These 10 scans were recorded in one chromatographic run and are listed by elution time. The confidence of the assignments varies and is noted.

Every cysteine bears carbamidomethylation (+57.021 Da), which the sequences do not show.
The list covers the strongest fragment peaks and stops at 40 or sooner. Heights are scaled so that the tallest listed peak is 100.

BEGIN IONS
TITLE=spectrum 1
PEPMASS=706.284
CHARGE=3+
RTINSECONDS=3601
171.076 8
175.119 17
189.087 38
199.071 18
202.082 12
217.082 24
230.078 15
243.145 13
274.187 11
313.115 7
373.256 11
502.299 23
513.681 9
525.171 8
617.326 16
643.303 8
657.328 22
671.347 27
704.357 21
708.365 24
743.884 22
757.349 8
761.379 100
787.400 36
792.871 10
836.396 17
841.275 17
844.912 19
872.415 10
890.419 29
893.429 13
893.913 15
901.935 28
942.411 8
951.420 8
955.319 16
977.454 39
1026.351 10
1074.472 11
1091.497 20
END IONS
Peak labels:
mz,ion
175.119,y(1)+
189.087,internal-SE-CO
199.071,internal-SE-H2O
202.082,internal-SN
217.082,internal-SE
230.078,internal-ND
243.145,b(2)+
274.187,y(2)+
373.256,y(3)+
502.299,y(4)+
513.681,b(9)++
525.171,b(4)+
617.326,y(5)+
704.357,y(6)+
761.379,y(7)+
841.275,b(7)+
872.415,y(8)-H2O+
890.419,y(8)+
955.319,b(8)+
977.454,y(9)+
1026.351,b(9)+
1074.472,y(10)-NH3+
1091.497,y(10)+
Call: KNS(+79.97)DSNDNANSEGSDEVVR - 80%; else KNSDS(+79.97)NDNANSEGSDEVVR - 20%
Neutral mass: 2115.830 Da

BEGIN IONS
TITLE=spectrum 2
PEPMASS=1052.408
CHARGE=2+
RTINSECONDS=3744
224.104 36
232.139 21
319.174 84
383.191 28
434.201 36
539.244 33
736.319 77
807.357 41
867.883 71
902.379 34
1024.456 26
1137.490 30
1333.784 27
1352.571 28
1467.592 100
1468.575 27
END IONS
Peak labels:
mz,ion
232.139,y(2)+
319.174,y(3)+
383.191,internal-PGLD
434.201,y(4)+
539.244,b(6)-H3PO4+
736.319,y(7)+
807.357,y(8)+
867.883,y(17)++
902.379,y(18)-H3PO4++
1137.490,y(11)+
1352.571,y(13)+
1467.592,y(14)+
Call: SDS(+79.97)PGLDSQNSEASSQDSGR - 80%; else S(+79.97)DSPGLDSQNSEASSQDSGR - 20%
Neutral mass: 2102.801 Da

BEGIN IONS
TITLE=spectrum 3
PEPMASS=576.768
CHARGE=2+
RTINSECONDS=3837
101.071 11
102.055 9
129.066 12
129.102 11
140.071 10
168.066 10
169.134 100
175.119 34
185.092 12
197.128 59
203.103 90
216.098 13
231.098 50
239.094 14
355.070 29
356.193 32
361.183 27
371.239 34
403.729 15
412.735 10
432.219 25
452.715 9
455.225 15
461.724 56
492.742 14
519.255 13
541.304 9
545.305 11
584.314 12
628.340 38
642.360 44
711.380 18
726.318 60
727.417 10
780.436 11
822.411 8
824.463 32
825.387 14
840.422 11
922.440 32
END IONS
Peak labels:
mz,ion
102.055,immonium E
169.134,internal-PV-CO
175.119,y(1)+
197.128,internal-PV
203.103,a(2)+
231.098,b(2)+
371.239,y(3)+
412.735,y(8)-H3PO4++
452.715,y(8)-H2O++
461.724,y(8)++
541.304,y(5)-H3PO4+
628.340,y(6)-H3PO4+
726.318,y(6)+
727.417,y(7)-H3PO4+
824.463,y(8)-H3PO4+
825.387,y(7)+
922.440,y(8)+
Call: TEPVSTS(+79.97)PVR - 85%; else TEPVST(+79.97)SPVR - 10%
Molecular formula: C45H78N13O20P
Intensity explained: 63%
Backbone bonds with an ion: 5 of 9
Neutral mass: 1151.521 Da
Stretches of unproven order: T1-E2, S5-S7, P8-V9

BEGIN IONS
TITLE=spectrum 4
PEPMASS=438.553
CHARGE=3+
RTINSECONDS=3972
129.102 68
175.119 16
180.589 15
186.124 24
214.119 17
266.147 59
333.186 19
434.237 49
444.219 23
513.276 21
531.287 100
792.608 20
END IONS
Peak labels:
mz,ion
175.119,y(1)+
266.147,y(5)++
333.186,y(3)+
434.237,y(4)+
513.276,y(5)-H2O+
531.287,y(5)+
Call: KTSVS(+79.97)SLPTSAR - 30%; else KTS(+79.97)VSSLPTSAR - 30%; else KTSVSS(+79.97)LPTSAR - 20%; else KT(+79.97)SVSSLPTSAR - 10%
Neutral mass: 1312.637 Da

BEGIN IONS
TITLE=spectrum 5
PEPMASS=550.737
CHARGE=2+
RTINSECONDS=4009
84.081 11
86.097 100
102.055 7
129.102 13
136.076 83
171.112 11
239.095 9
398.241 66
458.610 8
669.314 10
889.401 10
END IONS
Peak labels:
mz,ion
84.081,immonium K-NH3
86.097,immonium L/I
129.102,y(1)-H2O+
136.076,immonium Y
171.112,b(2)+
398.241,y(4)+
669.314,y(7)-H3PO4+
889.401,y(9)-H3PO4+
Call: LGYS(+79.97)SDPGPK - 55%; else LGYSS(+79.97)DPGPK - 35%
Neutral mass: 1099.459 Da

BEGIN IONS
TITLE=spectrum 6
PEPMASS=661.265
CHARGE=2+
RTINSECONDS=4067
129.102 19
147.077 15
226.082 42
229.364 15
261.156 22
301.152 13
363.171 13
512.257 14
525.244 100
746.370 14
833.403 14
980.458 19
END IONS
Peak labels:
mz,ion
129.102,y(1)-H2O+
147.077,a(2)+
261.156,y(2)+
512.257,y(4)+
525.244,y(9)-H3PO4++
746.370,y(6)+
833.403,y(7)+
980.458,y(8)+
Call: SSS(+79.97)FSSFNHNK - 75%; else S(+79.97)SSFSSFNHNK - 10%; else SS(+79.97)SFSSFNHNK - 10%
Neutral mass: 1320.515 Da

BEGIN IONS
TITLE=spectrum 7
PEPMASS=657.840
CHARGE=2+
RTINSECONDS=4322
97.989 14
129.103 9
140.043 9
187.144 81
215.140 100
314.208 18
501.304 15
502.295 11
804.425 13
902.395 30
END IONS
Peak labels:
mz,ion
129.103,y(1)-H2O+
187.144,a(2)+
215.140,b(2)+
314.208,b(3)+
501.304,y(4)+
804.425,y(7)-H3PO4+
902.395,y(7)+
Call: TLVVYGT(+79.97)PEKK - 90%
Molecular formula: C57H96N13O20P
Intensity explained: 89%
Backbone bonds with an ion: 4 of 10
Neutral mass: 1313.665 Da
Stretches of unproven order: T1-L2, Y5-T7, P8-K11

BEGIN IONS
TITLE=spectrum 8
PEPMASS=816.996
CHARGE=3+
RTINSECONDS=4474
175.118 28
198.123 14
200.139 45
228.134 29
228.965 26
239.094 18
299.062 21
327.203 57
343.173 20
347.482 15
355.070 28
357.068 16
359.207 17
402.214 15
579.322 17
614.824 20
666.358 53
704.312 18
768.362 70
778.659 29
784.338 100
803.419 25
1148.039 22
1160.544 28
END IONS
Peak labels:
mz,ion
175.118,y(1)+
343.173,b(3)+
402.214,y(7)++
579.322,y(5)+
666.358,y(6)+
784.338,y(14)++
803.419,y(7)+
1160.544,y(11)+
Call: RADS(+79.97)EENDEYGGENHSFSAVR - 80%; else RADSEENDEY(+79.97)GGENHSFSAVR - 5%
Neutral mass: 2447.966 Da

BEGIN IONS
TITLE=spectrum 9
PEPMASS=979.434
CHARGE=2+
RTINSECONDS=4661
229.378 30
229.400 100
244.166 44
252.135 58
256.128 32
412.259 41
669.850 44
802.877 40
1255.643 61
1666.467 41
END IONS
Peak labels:
mz,ion
244.166,y(2)+
256.128,b(3)-H3PO4+
412.259,y(4)+
669.850,y(13)-H3PO4++
802.877,y(15)++
1255.643,y(12)+
Call: S(+79.97)SVPAT(+79.97)PTESNLTTPAPK - 45%; else SS(+79.97)VPAT(+79.97)PTESNLTTPAPK - 30%; else something else - 25%
Neutral mass: 1956.853 Da

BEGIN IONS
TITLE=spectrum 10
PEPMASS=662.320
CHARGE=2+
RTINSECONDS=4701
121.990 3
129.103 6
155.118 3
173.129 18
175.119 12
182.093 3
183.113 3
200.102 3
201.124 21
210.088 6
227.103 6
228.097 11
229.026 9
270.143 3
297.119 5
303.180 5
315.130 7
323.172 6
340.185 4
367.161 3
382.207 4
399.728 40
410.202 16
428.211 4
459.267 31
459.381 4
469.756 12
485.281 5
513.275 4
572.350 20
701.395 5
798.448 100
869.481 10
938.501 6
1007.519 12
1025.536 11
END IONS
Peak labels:
mz,ion
173.129,a(2)+
175.119,y(1)+
183.113,b(2)-H2O+
201.124,b(2)+
227.103,internal-PE
270.143,b(3)-H2O+
303.180,y(2)+
340.185,internal-PEL
399.728,y(7)++
428.211,b(5)-H3PO4+
459.267,y(4)+
469.756,y(9)-H3PO4++
513.275,y(10)-H3PO4++
572.350,y(5)+
701.395,y(6)+
798.448,y(7)+
869.481,y(8)+
938.501,y(9)-H3PO4+
1025.536,y(10)-H3PO4+
Call: LSSS(+79.97)APELGVQR - 90%; else LSS(+79.97)SAPELGVQR - 5%
Molecular formula: C52H91N16O22P
Intensity explained: 75%
Backbone bonds with an ion: 8 of 11
Neutral mass: 1322.625 Da
Stretches of unproven order: L1-S2, S3-S4, G9-V10

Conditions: Species of origin: Caenorhabditis elegans. The study asks how C. elegans encodes a learned salt concentration, and seeks neuronal targets of the kinase PKC-1. Neuron-specific proteins were biotinylated by pan-neuronal TurboID and enriched with streptavidin. Total and phosphopeptide profiles were then compared between pkc-1 loss-of-function mutants and worms expressing gain-of-function pkc-1 pan-neuronally, in triplicate. Experimental condition: material: whole animals, neuronal proteins labelled by TurboID; genotype: pkc-1(nj3) loss of function; pan-neuronal TurboID; time: young adult; extract: streptavidin-enriched proteins, phosphopeptides. Enzyme: trypsin. Spectra were acquired by HCD fragmentation; the instrument was Q Exactive HF.